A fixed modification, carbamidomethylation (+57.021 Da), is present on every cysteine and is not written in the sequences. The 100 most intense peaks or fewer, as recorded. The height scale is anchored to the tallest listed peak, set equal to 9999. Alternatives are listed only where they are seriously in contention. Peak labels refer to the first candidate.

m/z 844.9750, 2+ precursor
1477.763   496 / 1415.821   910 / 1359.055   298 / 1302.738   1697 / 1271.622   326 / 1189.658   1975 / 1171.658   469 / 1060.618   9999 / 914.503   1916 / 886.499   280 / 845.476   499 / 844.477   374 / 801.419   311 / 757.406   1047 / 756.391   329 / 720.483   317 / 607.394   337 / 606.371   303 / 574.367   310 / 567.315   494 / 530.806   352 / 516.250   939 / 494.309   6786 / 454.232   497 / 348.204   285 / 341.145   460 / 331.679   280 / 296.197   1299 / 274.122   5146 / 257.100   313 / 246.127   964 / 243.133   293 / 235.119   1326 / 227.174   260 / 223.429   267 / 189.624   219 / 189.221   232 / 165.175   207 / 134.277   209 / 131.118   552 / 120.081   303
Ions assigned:
y4+: 494.309
y5+: 607.394
y6+: 720.483
y9+: 1060.618
y9++: 530.806
y10+: 1189.658
y11+: 1302.738
y12+: 1415.821
b2+: 274.122
y10-H2O+: 1171.658
a2+: 246.127
LL internal: 227.174
PH internal: 235.119
LE internal: 243.133
PQD internal: 341.145
LPH internal: 348.204
PQDL internal: 454.232
CLLE internal: 516.250
PQDLL internal: 567.315
ID: LCLLEPQDLLPHLK (99%)
PTMs: only the fixed ones; Monoisotopic mass: 1687.9331 Da; Precursor error: +1.4 ppm; Backbone bonds with an ion: 7 of 13; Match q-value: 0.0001; Measured neutral mass: 1687.935 Da; Order not fixed by the main ion series: L1-C2, P6-D8, P11-K14

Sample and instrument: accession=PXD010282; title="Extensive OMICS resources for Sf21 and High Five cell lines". Organisms in this study: Spodoptera frugiperda and Trichoplusia ni. Sample conditions: strain: High Five; material: cells; extract: tryptic peptides, high pH reversed-phase prefractionated; method: MaxQuant Andromeda peak list, HCD FTMS. The proteins underwent trypsin digestion. The software merged each recognised isotope cluster into one peak at charge 1.